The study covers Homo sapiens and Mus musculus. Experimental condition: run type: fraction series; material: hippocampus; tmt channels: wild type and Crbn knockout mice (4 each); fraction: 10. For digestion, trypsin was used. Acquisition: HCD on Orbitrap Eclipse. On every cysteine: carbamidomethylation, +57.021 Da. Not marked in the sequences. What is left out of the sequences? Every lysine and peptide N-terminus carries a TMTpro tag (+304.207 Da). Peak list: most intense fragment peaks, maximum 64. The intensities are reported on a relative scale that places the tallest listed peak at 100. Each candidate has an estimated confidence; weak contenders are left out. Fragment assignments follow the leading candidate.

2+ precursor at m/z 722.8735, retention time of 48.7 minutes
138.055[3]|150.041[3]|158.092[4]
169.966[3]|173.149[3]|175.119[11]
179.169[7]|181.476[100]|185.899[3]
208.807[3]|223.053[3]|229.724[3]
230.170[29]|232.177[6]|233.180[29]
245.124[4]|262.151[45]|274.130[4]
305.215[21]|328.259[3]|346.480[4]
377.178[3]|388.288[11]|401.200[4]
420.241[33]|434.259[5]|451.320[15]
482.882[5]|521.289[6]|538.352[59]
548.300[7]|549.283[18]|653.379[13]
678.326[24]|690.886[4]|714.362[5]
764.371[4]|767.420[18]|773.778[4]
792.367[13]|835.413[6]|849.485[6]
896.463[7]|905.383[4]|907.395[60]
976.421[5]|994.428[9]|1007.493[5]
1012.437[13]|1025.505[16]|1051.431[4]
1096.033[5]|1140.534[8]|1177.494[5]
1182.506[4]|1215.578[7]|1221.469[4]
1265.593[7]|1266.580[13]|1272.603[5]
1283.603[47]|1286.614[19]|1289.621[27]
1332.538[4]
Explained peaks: b5 (907.395); y2 (538.352); b1 (420.241); b3 (678.326); tag ion (305.215); y4 (767.420); b2 (549.283); y6 (1025.505); y1 (451.320); b4 (792.367); y3 (653.379); b6 (994.428); y5 (896.463); a2 (521.289); b6-H2O (976.421); y6-H2O (1007.493); prec-NH3 2+ (714.362); a4 (764.371)
Peptide matches:
1) DEENDSK, 99%
Monoisotopic mass: 1443.7338 Da
Share of listed intensity explained: 40%
Cleavages seen: 6 of 6
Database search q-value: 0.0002
Precursor neutral mass: 1443.732 Da